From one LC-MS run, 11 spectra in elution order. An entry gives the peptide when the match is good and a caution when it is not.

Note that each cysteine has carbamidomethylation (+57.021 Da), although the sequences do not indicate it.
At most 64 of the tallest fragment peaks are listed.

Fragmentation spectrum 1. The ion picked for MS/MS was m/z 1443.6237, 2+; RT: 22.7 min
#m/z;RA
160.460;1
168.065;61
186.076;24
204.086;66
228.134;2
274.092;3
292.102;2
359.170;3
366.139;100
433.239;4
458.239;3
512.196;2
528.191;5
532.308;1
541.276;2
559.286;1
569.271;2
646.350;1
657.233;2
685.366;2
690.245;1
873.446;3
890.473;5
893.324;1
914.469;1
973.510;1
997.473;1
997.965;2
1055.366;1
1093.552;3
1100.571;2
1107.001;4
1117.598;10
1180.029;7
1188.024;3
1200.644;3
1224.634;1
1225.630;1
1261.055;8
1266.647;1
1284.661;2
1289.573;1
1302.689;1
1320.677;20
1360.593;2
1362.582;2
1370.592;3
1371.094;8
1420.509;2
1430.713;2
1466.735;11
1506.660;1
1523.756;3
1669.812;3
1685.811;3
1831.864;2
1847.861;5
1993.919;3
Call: VQPFNVTQGK with an N-glycan of about 1769 Da, composition not settled
ID confidence: 0.90
Precursor neutral mass: 2885.233 Da
Explained peaks: 168.065 oxonium HexNAc-2H2O, 186.076 oxonium HexNAc-H2O, 204.086 oxonium HexNAc, 228.134 b2, 359.170 int(PFN), 366.139 oxonium HexHexNAc, 433.239 y4, 458.239 int(PFNV), 512.196 oxonium HexHexNAcFuc, 528.191 oxonium Hex2HexNAc, 532.308 y5, 559.286 int(PFNVT), 569.271 b5-NH3, 646.350 y6, 685.366 b6, 873.446 y8-NH3, 890.473 y8, 914.469 b8, 1117.598 Y0, 1320.677 Y1, 1466.735 Y1+Fuc, 1523.756 Y2, 1669.812 Y2+Fuc, 1685.811 Y3, 1847.861 Y4

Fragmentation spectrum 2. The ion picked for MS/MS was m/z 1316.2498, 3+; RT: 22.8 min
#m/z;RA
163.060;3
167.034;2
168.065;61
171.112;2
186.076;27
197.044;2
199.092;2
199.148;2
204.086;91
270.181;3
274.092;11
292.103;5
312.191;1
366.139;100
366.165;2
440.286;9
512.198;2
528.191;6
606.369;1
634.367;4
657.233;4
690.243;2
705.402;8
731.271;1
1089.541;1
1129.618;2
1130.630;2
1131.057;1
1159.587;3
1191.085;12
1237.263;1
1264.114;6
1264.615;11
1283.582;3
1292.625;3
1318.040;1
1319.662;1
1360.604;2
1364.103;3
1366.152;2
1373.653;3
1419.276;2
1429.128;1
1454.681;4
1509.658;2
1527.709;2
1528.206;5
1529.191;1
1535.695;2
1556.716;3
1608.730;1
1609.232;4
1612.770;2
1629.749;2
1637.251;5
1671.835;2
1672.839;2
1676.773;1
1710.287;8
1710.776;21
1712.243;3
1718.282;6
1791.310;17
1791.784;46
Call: VAVVQHAPSESVDNASM(+15.99)PPVK with an N-glycan of about 1769 Da, composition not settled
ID confidence: 0.90
Precursor neutral mass: 3945.728 Da
Explained peaks: 168.065 oxonium HexNAc-2H2O, 171.112 b2, 186.076 oxonium HexNAc-H2O, 204.086 oxonium HexNAc, 270.181 b3, 366.139 oxonium HexHexNAc, 440.286 y4, 512.198 oxonium HexHexNAcFuc, 528.191 oxonium Hex2HexNAc, 606.369 a6, 634.367 b6, 705.402 b7, 1089.541 Y0^2, 1191.085 Y1^2, 1264.114 Y1+Fuc^2, 1264.615 Y1+Fuc^2+i, 1292.625 Y2^2, 1319.662 b13, 1373.653 Y3^2, 1454.681 Y4^2, 1527.709 y15-NH3, 1535.695 Y5^2

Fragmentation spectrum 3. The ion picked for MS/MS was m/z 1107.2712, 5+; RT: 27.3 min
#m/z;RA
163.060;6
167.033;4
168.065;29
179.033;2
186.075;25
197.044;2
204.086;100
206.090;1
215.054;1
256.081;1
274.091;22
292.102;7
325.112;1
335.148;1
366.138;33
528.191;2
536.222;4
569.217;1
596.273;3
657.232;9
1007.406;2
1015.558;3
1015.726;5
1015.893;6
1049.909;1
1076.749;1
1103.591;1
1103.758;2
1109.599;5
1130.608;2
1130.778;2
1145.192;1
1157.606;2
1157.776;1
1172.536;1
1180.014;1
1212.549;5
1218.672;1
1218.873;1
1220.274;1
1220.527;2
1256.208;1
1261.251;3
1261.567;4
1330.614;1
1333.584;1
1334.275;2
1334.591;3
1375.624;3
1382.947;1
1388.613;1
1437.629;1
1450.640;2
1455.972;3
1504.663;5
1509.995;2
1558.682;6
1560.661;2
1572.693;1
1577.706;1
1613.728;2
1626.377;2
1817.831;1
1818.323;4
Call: no confident match
Precursor neutral mass: 5531.320 Da

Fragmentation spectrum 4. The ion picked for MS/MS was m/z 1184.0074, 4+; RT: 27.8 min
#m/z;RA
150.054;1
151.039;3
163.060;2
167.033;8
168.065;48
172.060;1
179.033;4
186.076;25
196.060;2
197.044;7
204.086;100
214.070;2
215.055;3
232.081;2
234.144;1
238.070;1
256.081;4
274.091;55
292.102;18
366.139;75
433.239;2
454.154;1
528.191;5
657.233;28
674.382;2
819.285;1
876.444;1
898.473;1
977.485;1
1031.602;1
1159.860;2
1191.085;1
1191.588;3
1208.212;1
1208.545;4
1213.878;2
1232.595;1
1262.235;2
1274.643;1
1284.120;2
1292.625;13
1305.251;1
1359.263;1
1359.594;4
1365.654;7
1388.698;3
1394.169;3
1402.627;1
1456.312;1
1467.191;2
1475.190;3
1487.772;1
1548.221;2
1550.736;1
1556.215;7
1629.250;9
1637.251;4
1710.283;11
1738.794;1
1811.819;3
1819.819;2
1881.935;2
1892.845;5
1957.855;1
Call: NN(+2350.83)ATVHEQVGGPSLTSDLQAQSK at M+1
ID confidence: 0.90
Chemical formula: C188H307N37O103; Monoisotopic mass: 4730.9922 Da; Precursor neutral mass: 4732.000 Da (M+1 peak)
Explained peaks: 168.065 oxonium HexNAc-2H2O, 186.076 oxonium HexNAc-H2O, 204.086 oxonium HexNAc, 234.144 y2, 274.091 oxonium NeuAc-H2O, 292.102 oxonium NeuAc, 366.139 oxonium HexHexNAc, 433.239 y4, 528.191 oxonium Hex2HexNAc, 657.233 oxonium HexHexNAcNeuAc, 674.382 y6, 876.444 y8, 977.485 y9, 1191.085 Y0^2, 1191.588 Y0^2+i, 1274.643 y12, 1292.625 Y1^2, 1365.654 Y1+Fuc^2, 1388.698 y14, 1394.169 Y2^2, 1467.191 Y2+Fuc^2, 1475.190 Y3^2, 1487.772 y15, 1556.215 Y4^2, 1637.251 Y5^2, 1881.935 y18

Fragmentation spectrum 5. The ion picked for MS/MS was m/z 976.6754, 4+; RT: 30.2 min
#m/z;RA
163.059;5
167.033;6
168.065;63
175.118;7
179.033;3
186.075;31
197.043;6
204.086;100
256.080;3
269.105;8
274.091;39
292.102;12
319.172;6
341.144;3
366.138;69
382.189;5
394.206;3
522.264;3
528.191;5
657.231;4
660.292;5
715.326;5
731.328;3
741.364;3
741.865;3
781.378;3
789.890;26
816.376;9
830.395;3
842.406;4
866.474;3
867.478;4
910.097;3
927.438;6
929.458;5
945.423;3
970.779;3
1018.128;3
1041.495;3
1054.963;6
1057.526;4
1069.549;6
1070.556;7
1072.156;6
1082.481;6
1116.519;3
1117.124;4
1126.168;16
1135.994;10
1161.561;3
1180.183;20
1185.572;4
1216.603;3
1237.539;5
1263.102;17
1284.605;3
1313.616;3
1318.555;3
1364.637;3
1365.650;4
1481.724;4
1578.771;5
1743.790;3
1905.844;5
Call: MHIFQNGSLVIHDVAPEDSGR carrying about 1582 Da of N-glycan of unsettled composition
ID confidence: 0.90
Precursor neutral mass: 3902.672 Da
Explained peaks: 168.065 oxonium HexNAc-2H2O, 175.118 y1, 186.075 oxonium HexNAc-H2O, 204.086 oxonium HexNAc, 269.105 b2, 319.172 y3, 366.138 oxonium HexHexNAc, 382.189 b3, 528.191 oxonium Hex2HexNAc, 660.292 y6, 731.328 y7, 830.395 y8, 842.406 Y1^3, 910.097 Y2^3, 945.423 y9, 1018.128 Y4^3, 1072.156 Y5^3, 1082.481 y10, 1161.561 Y0^2, 1263.102 Y1^2, 1364.637 Y2^2

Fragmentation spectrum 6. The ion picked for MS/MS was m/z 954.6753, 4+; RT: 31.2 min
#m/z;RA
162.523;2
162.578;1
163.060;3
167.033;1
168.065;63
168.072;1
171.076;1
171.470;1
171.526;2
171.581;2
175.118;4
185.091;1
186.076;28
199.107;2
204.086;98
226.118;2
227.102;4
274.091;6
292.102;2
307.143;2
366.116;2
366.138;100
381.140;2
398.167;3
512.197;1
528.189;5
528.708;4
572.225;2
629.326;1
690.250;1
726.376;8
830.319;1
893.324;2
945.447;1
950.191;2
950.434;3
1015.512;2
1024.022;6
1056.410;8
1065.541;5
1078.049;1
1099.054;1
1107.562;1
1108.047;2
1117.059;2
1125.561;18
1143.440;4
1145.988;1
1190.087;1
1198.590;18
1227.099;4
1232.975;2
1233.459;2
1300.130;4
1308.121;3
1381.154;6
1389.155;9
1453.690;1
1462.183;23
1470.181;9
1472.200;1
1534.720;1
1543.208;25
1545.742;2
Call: not identified
Precursor neutral mass: 3814.672 Da

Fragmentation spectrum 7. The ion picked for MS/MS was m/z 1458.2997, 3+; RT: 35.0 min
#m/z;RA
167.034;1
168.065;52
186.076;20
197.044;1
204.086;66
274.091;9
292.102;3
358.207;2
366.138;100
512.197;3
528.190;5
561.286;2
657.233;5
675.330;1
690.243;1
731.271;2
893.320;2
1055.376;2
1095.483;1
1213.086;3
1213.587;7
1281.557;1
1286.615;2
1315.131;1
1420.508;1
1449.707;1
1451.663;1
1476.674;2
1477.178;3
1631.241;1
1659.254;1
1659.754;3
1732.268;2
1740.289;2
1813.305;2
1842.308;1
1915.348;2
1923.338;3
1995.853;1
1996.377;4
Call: VMYTTQGGGEAWGISVLNPNK, glycosylated (about 2150 Da of glycan, composition uncertain), taking the precursor as the M+1 isotope peak
ID confidence: 0.90
Precursor neutral mass: 4371.877 Da
Explained peaks: 168.065 oxonium HexNAc-2H2O, 186.076 oxonium HexNAc-H2O, 204.086 oxonium HexNAc, 358.207 y3, 366.138 oxonium HexHexNAc, 528.190 oxonium Hex2HexNAc, 1095.483 b11, 1213.086 Y1^2, 1213.587 Y1^2+i, 1281.557 b12, 1451.663 b14, 1476.674 Y4^2, 1477.178 Y4^2+i

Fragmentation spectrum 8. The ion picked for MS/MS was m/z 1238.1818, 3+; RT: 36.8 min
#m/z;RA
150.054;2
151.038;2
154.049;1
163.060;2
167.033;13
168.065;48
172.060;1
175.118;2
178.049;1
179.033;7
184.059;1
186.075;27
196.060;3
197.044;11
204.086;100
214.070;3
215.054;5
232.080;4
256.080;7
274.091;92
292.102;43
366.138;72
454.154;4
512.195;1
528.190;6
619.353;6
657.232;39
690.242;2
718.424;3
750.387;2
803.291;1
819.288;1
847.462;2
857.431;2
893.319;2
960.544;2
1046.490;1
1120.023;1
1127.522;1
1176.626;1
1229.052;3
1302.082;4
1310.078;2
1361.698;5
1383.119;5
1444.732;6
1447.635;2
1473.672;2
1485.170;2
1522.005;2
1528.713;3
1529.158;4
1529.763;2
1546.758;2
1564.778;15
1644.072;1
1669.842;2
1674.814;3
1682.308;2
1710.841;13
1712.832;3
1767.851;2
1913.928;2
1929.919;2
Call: N(+2350.83)ASEIEVPFVTR
ID confidence: 0.90
Chemical formula: C150H242N22O85; Monoisotopic mass: 3711.5290 Da; Precursor neutral mass: 3711.524 Da
Explained peaks: 168.065 oxonium HexNAc-2H2O, 175.118 y1, 186.075 oxonium HexNAc-H2O, 204.086 oxonium HexNAc, 274.091 oxonium NeuAc-H2O, 292.102 oxonium NeuAc, 366.138 oxonium HexHexNAc, 512.195 oxonium HexHexNAcFuc, 528.190 oxonium Hex2HexNAc, 619.353 y5, 657.232 oxonium HexHexNAcNeuAc, 718.424 y6, 847.462 y7, 960.544 y8, 1046.490 Y4^2, 1127.522 Y5^2, 1176.626 y10, 1361.698 Y0, 1564.778 Y1, 1710.841 Y1+Fuc, 1767.851 Y2, 1913.928 Y2+Fuc, 1929.919 Y3

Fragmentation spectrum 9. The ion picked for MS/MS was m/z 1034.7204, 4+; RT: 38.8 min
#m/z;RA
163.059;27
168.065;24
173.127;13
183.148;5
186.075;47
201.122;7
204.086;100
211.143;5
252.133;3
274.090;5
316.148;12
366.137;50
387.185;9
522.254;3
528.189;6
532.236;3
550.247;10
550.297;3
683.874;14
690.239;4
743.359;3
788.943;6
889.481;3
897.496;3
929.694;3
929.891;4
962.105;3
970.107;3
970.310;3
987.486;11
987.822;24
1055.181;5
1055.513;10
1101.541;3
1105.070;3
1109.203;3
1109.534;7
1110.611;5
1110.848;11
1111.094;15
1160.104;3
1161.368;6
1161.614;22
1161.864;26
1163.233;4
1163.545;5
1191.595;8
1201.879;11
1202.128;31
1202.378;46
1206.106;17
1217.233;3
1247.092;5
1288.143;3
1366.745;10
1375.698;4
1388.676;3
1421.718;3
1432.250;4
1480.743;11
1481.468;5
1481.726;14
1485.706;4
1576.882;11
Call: SLDAYPILNQAQALENHTEVQFQK carrying about 1378 Da of N-glycan of unsettled composition
ID confidence: 0.90
Precursor neutral mass: 4134.852 Da
Explained peaks: 168.065 oxonium HexNAc-2H2O, 173.127 a2, 183.148 int(PI-CO), 186.075 oxonium HexNAc-H2O, 201.122 b2, 204.086 oxonium HexNAc, 211.143 int(PI), 316.148 b3, 366.137 oxonium HexHexNAc, 387.185 b4, 522.254 a5, 528.189 oxonium Hex2HexNAc, 532.236 b5-H2O, 550.247 b5, 550.297 y4, 987.486 Y1^3, 987.822 Y1^3+i, 1055.181 Y2^3, 1055.513 Y2^3+i, 1109.203 Y3^3, 1109.534 Y3^3+i, 1217.233 Y5^3

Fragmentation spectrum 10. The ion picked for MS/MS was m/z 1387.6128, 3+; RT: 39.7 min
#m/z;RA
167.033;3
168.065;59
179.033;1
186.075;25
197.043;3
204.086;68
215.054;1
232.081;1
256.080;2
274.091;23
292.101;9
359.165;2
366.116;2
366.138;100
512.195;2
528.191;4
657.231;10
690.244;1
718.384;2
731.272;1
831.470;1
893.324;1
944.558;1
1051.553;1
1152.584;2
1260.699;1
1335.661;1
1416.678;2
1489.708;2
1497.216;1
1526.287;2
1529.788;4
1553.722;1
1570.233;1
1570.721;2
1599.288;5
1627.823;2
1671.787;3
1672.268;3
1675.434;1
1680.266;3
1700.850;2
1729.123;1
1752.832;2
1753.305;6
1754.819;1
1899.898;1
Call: no reliable match
Precursor neutral mass: 4159.817 Da

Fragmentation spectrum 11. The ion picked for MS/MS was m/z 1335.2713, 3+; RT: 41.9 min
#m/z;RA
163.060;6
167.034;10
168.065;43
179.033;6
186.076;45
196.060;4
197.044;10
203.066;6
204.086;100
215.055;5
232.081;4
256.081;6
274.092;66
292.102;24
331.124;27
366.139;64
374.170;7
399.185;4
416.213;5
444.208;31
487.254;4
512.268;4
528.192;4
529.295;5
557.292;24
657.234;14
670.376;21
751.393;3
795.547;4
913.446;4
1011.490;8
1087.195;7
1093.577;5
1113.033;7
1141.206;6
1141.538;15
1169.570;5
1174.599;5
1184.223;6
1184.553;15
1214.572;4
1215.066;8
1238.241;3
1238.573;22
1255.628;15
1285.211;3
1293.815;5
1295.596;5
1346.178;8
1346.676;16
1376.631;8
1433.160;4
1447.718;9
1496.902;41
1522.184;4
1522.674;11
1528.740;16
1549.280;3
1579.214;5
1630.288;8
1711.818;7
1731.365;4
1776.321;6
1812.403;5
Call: unassigned
Precursor neutral mass: 4002.792 Da

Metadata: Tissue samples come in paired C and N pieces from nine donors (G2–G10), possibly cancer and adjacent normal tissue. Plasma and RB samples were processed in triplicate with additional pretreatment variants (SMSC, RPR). Digestion: trypsin. Method used for fragmentation: HCD.